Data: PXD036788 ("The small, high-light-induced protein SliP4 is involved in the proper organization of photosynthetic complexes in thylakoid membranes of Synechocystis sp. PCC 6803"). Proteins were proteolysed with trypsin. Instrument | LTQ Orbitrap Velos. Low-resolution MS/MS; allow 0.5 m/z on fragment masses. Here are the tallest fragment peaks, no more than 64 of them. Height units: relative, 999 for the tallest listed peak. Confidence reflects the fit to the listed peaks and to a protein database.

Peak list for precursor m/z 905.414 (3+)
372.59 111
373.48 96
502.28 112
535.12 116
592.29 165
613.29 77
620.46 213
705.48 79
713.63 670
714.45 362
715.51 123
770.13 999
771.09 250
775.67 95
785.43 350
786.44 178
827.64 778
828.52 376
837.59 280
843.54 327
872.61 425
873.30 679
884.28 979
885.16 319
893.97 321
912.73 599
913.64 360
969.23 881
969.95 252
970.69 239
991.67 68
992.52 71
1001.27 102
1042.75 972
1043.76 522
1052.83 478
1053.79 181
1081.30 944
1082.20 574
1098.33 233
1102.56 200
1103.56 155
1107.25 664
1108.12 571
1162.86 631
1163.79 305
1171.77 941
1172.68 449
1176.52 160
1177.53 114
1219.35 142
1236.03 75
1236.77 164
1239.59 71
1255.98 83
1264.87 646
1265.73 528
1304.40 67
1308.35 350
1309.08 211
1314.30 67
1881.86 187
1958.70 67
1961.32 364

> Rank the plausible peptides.
VSGEEEM[+15.9949]IGLDIGEHGMEAYTGFVK
Confidence: 0.99

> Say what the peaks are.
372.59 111 ?
373.48 96 ?
502.28 112 b_5+
535.12 116 ?
592.29 165 ?
613.29 77 b_6-H2O+
620.46 213 y_11++
705.48 79 ?
713.63 670 y_13++
714.45 362 ?
715.51 123 ?
770.13 999 y_14++
771.09 250 ?
775.67 95 ?
785.43 350 y_7+
786.44 178 y_7+ M+1
827.64 778 y_15++
828.52 376 ?
837.59 280 y_23-H2O+++
843.54 327 y_23+++
872.61 425 y_24+++
873.30 679 b_8-H2O+
884.28 979 y_16++
885.16 319 ?
893.97 321 ?
912.73 599 y_17++
913.64 360 ?
969.23 881 y_18++
969.95 252 ?
970.69 239 ?
991.67 68 ?
992.52 71 ?
1001.27 102 b_19++
1042.75 972 y_19++
1043.76 522 ?
1052.83 478 ?
1053.79 181 ?
1081.30 944 ?
1082.20 574 ?
1098.33 233 y_20-H2O++ or y_20-NH3++
1102.56 200 y_10+
1103.56 155 y_10+ M+1
1107.25 664 y_20++
1108.12 571 ?
1162.86 631 ?
1163.79 305 ?
1171.77 941 y_21++
1172.68 449 ?
1176.52 160 b_11+
1177.53 114 b_11+ M+1
1219.35 142 ?
1236.03 75 y_22++
1236.77 164 ?
1239.59 71 y_11+
1255.98 83 y_23-H2O++ or y_23-NH3++
1264.87 646 y_23++
1265.73 528 ?
1304.40 67 ?
1308.35 350 y_24++
1309.08 211 ?
1314.30 67 ?
1881.86 187 ?
1958.70 67 ?
1961.32 364 ?

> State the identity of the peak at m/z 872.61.
For m/z 872.61, the assignment is y_24+++: the last 24 residues (SGEEEMIGLDIGEHGMEAYTGFVK), charge 3+.